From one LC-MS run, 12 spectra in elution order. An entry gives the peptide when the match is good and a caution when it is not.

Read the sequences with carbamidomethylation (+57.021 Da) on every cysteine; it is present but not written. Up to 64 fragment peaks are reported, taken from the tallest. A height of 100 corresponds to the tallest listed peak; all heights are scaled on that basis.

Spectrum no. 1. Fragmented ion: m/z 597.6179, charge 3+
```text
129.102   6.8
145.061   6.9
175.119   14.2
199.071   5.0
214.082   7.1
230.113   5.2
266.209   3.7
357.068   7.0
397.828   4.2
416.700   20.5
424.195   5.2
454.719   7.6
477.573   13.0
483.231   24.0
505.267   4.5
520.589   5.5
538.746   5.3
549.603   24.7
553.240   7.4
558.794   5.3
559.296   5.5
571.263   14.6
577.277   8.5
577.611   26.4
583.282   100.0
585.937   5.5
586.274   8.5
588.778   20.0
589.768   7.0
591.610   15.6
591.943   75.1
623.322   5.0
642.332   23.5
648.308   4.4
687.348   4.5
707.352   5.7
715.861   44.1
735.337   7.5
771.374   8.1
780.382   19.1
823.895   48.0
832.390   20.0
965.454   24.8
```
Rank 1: [+43.0058]-TSEGQERKPSGSSQNR (prob. 99%)
Precursor error: +0.9 ppm; Precursor neutral mass: 1789.832 Da
Ion assignments: 175.119 y1, 648.308 y6, 735.337 y7, 832.390 y8, 416.700 y8++, 558.794 y10++, 623.322 y11++, 687.348 y12++, 715.861 y13++, 477.573 y13+++, 780.382 y14++, 520.589 y14+++, 823.895 y15++, 549.603 y15+++, 145.061 b1, 707.352 y13-NH3++, 771.374 y14-H2O++, 214.082 b2-H2O, 591.610 prec-H2O+++, 591.943 prec-NH3+++, 559.296 y10++ iso1

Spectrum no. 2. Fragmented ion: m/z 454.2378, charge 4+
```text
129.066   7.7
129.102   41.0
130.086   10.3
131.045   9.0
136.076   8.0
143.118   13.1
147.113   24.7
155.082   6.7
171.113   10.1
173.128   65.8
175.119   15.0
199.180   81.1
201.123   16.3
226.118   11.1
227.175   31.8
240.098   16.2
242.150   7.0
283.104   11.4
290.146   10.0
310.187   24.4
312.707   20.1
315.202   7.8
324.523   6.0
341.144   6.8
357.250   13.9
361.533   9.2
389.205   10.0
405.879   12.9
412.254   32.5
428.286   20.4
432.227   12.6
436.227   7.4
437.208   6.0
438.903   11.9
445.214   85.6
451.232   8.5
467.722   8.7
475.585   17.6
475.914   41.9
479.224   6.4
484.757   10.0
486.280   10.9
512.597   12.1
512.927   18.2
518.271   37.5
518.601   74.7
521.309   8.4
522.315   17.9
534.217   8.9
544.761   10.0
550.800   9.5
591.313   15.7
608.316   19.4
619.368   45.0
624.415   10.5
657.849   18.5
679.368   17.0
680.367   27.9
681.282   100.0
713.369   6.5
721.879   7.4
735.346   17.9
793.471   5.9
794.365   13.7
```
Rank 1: [+43.0058]-SLQQVDEHSKPPHLR (prob. 99%)
Precursor error: -0.6 ppm; Precursor neutral mass: 1812.922 Da
Ion assignments: 175.119 y1, 522.315 y4, 619.368 y5, 310.187 y5++, 486.280 y8++, 324.523 y8+++, 550.800 y9++, 608.316 y10++, 405.879 y10+++, 657.849 y11++, 438.903 y11+++, 721.879 y12++, 131.045 b1, 713.369 y12-NH3++, 226.118 b2-H2O

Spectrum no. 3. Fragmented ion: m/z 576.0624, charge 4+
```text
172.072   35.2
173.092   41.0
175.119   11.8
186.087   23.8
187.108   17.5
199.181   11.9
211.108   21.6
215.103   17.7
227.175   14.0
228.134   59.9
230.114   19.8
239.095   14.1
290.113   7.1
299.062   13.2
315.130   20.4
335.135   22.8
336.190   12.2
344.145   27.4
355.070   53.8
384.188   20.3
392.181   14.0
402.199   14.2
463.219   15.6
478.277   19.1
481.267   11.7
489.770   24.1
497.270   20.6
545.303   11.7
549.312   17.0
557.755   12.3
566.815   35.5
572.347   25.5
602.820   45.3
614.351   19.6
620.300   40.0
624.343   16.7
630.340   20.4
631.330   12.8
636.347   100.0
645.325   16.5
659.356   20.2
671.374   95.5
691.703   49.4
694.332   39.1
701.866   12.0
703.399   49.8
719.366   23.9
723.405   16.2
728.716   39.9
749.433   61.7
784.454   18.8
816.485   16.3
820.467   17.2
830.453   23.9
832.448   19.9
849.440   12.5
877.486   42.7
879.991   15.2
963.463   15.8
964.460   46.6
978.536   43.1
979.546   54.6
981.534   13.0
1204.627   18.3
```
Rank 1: VQADQVDVKLPEGHLPEGAGLK isolated at M+1 (prob. 90%)
Precursor neutral mass: 2300.220 Da (M+1 peak)
Ion assignments: 671.374 y7, 336.190 y7++, 784.454 y8, 978.536 y10, 489.770 y10++, 1204.627 y12, 602.820 y12++, 659.356 y13++, 723.405 y14++, 830.453 y16++, 879.991 y17++, 691.703 y20+++, 228.134 b2, 211.108 b2-NH3, 186.087 int GAG, 315.130 int QAD, 979.546 y10 iso1

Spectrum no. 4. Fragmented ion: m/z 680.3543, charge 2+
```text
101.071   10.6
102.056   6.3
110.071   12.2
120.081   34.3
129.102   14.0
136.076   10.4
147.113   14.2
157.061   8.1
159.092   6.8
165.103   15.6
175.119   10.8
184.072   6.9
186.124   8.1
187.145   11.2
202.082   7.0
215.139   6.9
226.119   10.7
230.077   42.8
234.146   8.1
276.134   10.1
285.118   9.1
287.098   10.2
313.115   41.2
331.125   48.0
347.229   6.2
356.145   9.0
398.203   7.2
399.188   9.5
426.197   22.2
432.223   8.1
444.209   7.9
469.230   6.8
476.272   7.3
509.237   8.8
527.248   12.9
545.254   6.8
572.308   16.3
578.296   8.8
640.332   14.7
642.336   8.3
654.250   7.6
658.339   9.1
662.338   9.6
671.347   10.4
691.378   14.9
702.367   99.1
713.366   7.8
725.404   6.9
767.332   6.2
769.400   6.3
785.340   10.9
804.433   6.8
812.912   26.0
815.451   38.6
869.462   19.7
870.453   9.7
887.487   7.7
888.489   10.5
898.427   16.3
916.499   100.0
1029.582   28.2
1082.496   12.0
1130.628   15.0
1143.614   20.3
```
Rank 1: N[+0.9840]NTLTLPEELSK (prob. 85%) or NN[+0.9840]TLTLPEELSK (prob. 15%)
Precursor error: +0.8 ppm; Precursor neutral mass: 1358.694 Da
Ion assignments, assuming the first: 147.113 y1, 234.146 y2, 347.229 y3, 476.272 y4, 702.367 y6, 815.451 y7, 916.499 y8, 1029.582 y9, 1130.628 y10, 230.077 b2, 331.125 b3, 444.209 b4, 545.254 b5, 658.339 b6, 129.102 y1-H2O, 313.115 b3-H2O, 426.197 b4-H2O, 527.248 b5-H2O, 640.332 b6-H2O, 202.082 a2, 671.347 prec-H2O++, 187.145 int TL-CO, 215.139 int TL, 356.145 int PEE, 469.230 int LPEE, 102.056 imm. E

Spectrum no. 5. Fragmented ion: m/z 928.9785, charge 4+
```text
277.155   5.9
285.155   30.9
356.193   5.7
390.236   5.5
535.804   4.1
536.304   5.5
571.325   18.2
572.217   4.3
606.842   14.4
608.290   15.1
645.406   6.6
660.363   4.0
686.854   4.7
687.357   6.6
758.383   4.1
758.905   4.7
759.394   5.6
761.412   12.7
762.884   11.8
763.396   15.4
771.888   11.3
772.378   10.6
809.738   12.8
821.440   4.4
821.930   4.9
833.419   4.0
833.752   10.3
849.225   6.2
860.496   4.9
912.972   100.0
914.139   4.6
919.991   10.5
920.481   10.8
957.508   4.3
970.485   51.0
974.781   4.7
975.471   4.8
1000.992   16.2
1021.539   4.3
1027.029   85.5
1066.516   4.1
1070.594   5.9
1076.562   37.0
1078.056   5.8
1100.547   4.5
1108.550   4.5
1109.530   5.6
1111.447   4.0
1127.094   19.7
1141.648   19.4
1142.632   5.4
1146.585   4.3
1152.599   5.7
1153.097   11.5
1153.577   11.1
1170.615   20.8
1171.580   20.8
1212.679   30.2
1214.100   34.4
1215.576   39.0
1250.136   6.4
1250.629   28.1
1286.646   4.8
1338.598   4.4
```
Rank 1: LYLVRPEQAAACSTVLDPNVLVTCNRPEQEIR isolated at M+1 (prob. 90%)
Precursor neutral mass: 3711.885 Da (M+1 peak)
Ion assignments: 912.972 y15++, 970.485 y16++, 1027.029 y17++, 1076.562 y18++, 1127.094 y19++, 1170.615 y20++, 1250.629 y21++, 277.155 b2, 390.236 b3, 645.406 b5, 1070.594 b9, 535.804 b9++, 1141.648 b10, 571.325 b10++, 1212.679 b11, 606.842 b11++, 686.854 b12++, 771.888 b14-H2O++, 772.378 b14-NH3++, 821.440 b15-H2O++, 821.930 b15-NH3++, 536.304 b9++ iso1, 687.357 b12++ iso1

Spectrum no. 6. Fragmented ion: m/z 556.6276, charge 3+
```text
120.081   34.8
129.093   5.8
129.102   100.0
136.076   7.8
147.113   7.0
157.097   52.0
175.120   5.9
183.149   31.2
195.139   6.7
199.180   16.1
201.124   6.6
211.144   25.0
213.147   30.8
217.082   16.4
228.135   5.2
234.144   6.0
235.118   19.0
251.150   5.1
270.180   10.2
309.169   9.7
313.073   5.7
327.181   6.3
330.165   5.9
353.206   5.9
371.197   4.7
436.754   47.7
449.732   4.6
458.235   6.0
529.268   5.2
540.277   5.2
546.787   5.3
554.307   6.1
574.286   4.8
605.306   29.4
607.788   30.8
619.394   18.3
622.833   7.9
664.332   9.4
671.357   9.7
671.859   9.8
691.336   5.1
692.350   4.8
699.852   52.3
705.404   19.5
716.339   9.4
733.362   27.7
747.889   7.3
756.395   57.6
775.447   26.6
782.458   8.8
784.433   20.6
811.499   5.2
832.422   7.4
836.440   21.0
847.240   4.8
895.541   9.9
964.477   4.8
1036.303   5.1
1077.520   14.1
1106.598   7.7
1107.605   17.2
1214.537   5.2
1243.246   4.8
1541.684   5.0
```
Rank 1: [+43.0058]-ILALHNMVQFSHSK (prob. 99%)
Precursor error: -0.2 ppm; Precursor neutral mass: 1666.861 Da
Ion assignments: 147.113 y1, 234.144 y2, 371.197 y3, 458.235 y4, 605.306 y5, 733.362 y6, 832.422 y7, 1077.520 y9, 607.788 y10++, 664.332 y11++, 699.852 y12++, 756.395 y13++, 157.097 b1, 270.180 b2, 705.404 b6, 353.206 b6++, 836.440 b7, 716.339 y6-NH3, 691.336 y12-NH3++, 747.889 y13-NH3++, 129.102 a1, 228.135 int VQ, 251.150 int LH, 120.081 imm. F

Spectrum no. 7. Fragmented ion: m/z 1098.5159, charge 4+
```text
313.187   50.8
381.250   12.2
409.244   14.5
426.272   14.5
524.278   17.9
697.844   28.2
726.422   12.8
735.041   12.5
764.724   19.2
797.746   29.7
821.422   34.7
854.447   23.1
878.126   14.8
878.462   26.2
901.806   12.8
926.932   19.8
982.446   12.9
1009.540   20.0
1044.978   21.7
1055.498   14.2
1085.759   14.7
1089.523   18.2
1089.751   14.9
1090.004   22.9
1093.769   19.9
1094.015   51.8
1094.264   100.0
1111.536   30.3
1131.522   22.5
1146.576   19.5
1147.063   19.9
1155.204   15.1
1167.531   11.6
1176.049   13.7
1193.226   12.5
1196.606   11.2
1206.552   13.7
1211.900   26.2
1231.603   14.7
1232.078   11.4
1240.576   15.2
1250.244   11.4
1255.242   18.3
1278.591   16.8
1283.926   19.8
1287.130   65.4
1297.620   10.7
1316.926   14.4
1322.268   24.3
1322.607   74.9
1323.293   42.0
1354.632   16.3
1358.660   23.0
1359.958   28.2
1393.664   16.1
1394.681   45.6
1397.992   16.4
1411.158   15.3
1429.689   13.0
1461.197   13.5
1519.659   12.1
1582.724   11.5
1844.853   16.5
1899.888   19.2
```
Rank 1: QALLDSEGNADIDQVDNLQ[+0.9840]EGPSKPVHSSTNYDDAMQFLK (prob. 45%) or QALLDSEGNADIDQVDNLQEGPSKPVHSSTNYDDAMQFLK isolated at M+1 (prob. 20%) or QALLDSEGNADIDQ[+0.9840]VDNLQEGPSKPVHSSTNYDDAMQFLK (prob. 10%) or QALLDSEGNADIDQVDN[+0.9840]LQEGPSKPVHSSTNYDDAMQFLK (prob. 10%)
Precursor neutral mass: 4390.034 Da
Ion assignments, assuming the first: 1519.659 y13, 926.932 y16++, 1111.536 y20++, 1176.049 y21++, 1240.576 y22++, 1461.197 y26++, 1582.724 y28++, 1055.498 y28+++, 1131.522 y30+++, 1155.204 y31+++, 1193.226 y32+++, 1255.242 y34+++, 1322.607 y36+++, 1397.992 y38+++, 313.187 b3, 426.272 b4, 1167.531 y21-NH3++, 1232.078 y22-NH3++, 409.244 b4-NH3, 524.278 b5-NH3, 982.446 b10-NH3, 1094.015 prec-H2O++++, 1094.264 prec-NH3++++

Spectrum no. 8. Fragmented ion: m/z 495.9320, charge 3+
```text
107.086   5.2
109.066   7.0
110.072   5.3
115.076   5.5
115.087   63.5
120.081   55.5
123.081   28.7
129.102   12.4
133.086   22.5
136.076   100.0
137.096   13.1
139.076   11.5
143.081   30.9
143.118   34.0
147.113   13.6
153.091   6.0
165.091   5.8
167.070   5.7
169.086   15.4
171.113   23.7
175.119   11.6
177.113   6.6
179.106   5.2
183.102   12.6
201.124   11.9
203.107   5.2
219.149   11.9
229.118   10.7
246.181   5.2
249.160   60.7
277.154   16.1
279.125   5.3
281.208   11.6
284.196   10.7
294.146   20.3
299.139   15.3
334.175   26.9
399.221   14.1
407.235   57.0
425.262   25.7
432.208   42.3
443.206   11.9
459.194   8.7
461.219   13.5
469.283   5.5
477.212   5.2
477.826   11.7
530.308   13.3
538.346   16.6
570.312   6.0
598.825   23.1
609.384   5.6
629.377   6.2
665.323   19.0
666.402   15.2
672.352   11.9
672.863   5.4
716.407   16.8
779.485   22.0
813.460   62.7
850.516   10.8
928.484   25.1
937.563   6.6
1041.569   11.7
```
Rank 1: [+43.0058]-VFGSDSALQIHLR (prob. 99%)
Precursor error: +0.4 ppm; Precursor neutral mass: 1484.774 Da
Ion assignments: 175.119 y1, 425.262 y3, 538.346 y4, 666.402 y5, 779.485 y6, 850.516 y7, 937.563 y8, 469.283 y8++, 570.312 y10++, 598.825 y11++, 672.352 y12++, 143.081 b1, 115.087 a1, 110.072 imm. H, 120.081 imm. F

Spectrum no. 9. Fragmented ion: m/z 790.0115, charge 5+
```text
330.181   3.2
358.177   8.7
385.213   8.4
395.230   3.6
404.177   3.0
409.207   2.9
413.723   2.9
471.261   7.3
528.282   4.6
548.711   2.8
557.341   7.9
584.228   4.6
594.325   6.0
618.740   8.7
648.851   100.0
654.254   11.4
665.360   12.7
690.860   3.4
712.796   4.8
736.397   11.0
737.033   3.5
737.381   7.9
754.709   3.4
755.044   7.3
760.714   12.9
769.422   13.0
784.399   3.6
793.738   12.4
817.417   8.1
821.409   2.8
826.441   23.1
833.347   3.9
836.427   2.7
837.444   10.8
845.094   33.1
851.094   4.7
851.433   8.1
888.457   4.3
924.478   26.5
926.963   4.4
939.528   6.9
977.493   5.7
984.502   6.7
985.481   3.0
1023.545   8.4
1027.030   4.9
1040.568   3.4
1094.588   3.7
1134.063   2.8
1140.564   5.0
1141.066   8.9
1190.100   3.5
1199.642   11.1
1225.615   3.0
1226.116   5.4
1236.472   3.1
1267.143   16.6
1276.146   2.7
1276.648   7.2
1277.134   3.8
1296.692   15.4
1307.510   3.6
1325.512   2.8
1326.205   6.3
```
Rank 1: APVECPSLGPVPHRPPFEPGSAVATVPPYLGPDTPALR (prob. 90%)
Precursor error: -0.9 ppm; Precursor neutral mass: 3945.021 Da
Ion assignments: 557.341 y5, 769.422 y7, 385.213 y7++, 826.441 y8, 413.723 y8++, 939.528 y9, 1199.642 y11, 1296.692 y12, 648.851 y12++, 984.502 b18++, 737.033 b21+++, 1140.564 b22++, 760.714 b22+++, 1190.100 b23++, 793.738 b23+++, 1225.615 b24++, 817.417 b24+++, 1276.146 b25++, 851.094 b25+++, 837.444 b16-H2O++, 1267.143 b25-H2O++, 358.177 int PPY, 395.230 int TVPP, 471.261 int PPYL, 528.282 int PPYLG, 851.433 b25+++ iso1, 1141.066 b22++ iso1, 1226.116 b24++ iso1, 1276.648 b25++ iso1

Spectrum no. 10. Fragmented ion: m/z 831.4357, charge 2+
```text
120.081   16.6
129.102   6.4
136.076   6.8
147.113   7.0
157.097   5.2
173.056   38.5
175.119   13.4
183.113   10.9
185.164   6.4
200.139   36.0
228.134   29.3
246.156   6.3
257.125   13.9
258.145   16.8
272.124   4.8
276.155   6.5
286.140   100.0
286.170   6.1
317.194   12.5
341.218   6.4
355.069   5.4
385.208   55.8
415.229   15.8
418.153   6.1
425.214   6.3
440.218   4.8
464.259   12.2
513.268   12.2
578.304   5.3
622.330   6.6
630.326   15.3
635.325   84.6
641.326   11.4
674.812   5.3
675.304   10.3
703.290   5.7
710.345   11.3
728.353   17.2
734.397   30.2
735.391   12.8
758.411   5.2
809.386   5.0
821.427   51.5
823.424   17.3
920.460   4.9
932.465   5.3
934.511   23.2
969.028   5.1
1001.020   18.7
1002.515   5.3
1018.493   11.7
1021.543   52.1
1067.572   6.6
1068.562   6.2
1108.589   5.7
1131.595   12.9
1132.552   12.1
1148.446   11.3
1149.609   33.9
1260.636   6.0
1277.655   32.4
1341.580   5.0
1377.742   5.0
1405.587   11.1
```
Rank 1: [+43.0058]-EIVQQSLSVGNFAAR (prob. 99%)
Precursor error: +2.1 ppm; Precursor neutral mass: 1660.857 Da
Ion assignments: 175.119 y1, 246.156 y2, 317.194 y3, 464.259 y4, 578.304 y5, 635.325 y6, 734.397 y7, 821.427 y8, 934.511 y9, 1021.543 y10, 1149.609 y11, 1277.655 y12, 173.056 b1, 286.140 b2, 385.208 b3, 513.268 b4, 641.326 b5, 728.353 b6, 1131.595 y11-H2O, 1260.636 y12-NH3, 630.326 y12-H2O++, 710.345 b6-H2O, 823.424 b7-H2O, 258.145 a2, 129.102 int VG-CO, 157.097 int VG, 200.139 int VQ-CO, 228.134 int VQ, 257.125 int QQ, 341.218 int IVQ, 120.081 imm. F

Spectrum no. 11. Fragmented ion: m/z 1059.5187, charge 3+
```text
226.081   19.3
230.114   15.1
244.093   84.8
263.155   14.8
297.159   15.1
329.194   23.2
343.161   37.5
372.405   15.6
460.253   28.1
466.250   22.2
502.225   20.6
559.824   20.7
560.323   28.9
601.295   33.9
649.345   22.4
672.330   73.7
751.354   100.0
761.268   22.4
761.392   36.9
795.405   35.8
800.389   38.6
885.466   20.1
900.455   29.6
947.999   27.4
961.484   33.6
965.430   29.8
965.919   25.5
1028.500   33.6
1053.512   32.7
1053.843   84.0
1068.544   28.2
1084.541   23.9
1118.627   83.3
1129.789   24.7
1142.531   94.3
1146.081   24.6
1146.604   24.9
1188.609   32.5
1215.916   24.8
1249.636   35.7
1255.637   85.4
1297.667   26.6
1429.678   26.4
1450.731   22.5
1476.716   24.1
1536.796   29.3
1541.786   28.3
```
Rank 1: TIQNGRELFESSLCGDLLNEVQASEHTK isolated at M+1 (prob. 90%)
Precursor neutral mass: 3175.534 Da (M+1 peak)
Ion assignments: 601.295 y5, 672.330 y6, 800.389 y7, 1028.500 y9, 1142.531 y10, 1255.637 y11, 1188.609 b10, 1053.512 prec-NH3+++, 343.161 int NEV, 1053.843 prec-NH3+++ iso1

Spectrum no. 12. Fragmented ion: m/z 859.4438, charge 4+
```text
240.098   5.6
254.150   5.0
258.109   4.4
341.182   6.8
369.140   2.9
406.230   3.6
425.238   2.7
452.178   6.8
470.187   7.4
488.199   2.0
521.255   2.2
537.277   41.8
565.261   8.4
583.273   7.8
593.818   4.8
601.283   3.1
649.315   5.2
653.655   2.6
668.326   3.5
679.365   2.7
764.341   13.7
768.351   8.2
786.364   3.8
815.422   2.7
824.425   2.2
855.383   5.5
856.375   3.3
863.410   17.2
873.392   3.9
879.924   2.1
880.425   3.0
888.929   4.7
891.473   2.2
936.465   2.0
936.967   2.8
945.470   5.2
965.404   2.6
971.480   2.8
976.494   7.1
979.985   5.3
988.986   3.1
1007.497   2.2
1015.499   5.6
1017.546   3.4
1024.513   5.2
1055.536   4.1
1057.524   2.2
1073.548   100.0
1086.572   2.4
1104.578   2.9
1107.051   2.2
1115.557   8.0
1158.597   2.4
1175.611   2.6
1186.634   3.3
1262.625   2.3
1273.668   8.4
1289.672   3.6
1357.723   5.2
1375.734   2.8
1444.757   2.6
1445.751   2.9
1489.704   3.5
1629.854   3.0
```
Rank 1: EQETINASPIQQGGHSVISAISLPLVDQDGTTK isolated at M+1 (prob. 90%)
Precursor neutral mass: 3433.746 Da (M+1 peak)
Ion assignments: 406.230 y4, 521.255 y5, 649.315 y6, 764.341 y7, 863.410 y8, 976.494 y9, 1073.548 y10, 537.277 y10++, 1186.634 y11, 593.818 y11++, 1273.668 y12, 258.109 b2, 488.199 b4, 601.283 b5, 786.364 b7, 873.392 b8, 888.929 b17++, 945.470 b18++, 988.986 b19++, 1024.513 b20++, 1055.536 y10-H2O, 240.098 b2-H2O, 369.140 b3-H2O, 470.187 b4-H2O, 583.273 b5-H2O, 768.351 b7-H2O, 855.383 b8-H2O, 856.375 b8-NH3, 879.924 b17-H2O++, 936.465 b18-H2O++, 936.967 b18-NH3++, 979.985 b19-H2O++, 1015.499 b20-H2O++, 1115.557 b22-H2O++, 425.238 int PLVD, 668.326 int PLVDQD, 880.425 b17-H2O++ iso1

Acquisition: The biological material was derived from Homo sapiens. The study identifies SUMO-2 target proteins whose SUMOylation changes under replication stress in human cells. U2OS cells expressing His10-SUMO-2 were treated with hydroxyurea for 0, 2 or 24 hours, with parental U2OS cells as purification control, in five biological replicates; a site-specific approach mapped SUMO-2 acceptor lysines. The sample: strain: U2OS; treatment: hydroxyurea; time: 2 h; extract: His10-SUMO-2 conjugate purification (denaturing). Cleavage enzyme: trypsin. Tandem mass spectra were obtained by HCD.